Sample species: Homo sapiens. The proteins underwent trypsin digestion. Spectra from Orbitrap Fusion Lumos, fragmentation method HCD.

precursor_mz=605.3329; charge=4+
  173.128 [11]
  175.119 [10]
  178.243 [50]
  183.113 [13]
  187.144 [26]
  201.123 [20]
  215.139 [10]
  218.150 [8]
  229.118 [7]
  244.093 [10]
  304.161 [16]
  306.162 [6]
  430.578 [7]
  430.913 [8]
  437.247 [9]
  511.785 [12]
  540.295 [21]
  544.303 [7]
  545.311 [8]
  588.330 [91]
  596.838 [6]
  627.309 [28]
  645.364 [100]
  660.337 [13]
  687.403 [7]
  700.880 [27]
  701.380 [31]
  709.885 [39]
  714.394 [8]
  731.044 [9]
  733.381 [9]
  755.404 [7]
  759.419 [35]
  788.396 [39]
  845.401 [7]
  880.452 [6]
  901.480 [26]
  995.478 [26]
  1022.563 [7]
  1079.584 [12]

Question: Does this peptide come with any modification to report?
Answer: Yes, it carries oxidation on M2.

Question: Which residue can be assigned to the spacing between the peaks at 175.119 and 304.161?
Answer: The observed gap, 129.042, agrees with the residue mass of glutamate (E), 129.043.

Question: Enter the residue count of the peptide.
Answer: The peptide has 22 residues.

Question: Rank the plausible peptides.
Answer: KM[Oxidation]GLVDQLVEPLGPGLKPPEER 99%

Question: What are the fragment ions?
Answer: 175.119 [y1+], 304.161 [y2+], 627.309 [y5+], 755.404 [y6+], 1022.563 [y9+], 511.785 [y9++], 1079.584 [y10+], 540.295 [y10++], 596.838 [y11++], 645.364 [y12++], 430.578 [y12+++], 709.885 [y13++], 759.419 [y14++], 545.311 [b5+], 660.337 [b6+], 788.396 [b7+], 901.480 [b8+], 588.330 [y11-NH3++], 700.880 [y13-H2O++], 201.123 [int. VE-CO], 229.118 [int. VE], 244.093 [int. DQ], 430.913 [y12+++ isotope], 701.380 [y13-H2O++ isotope]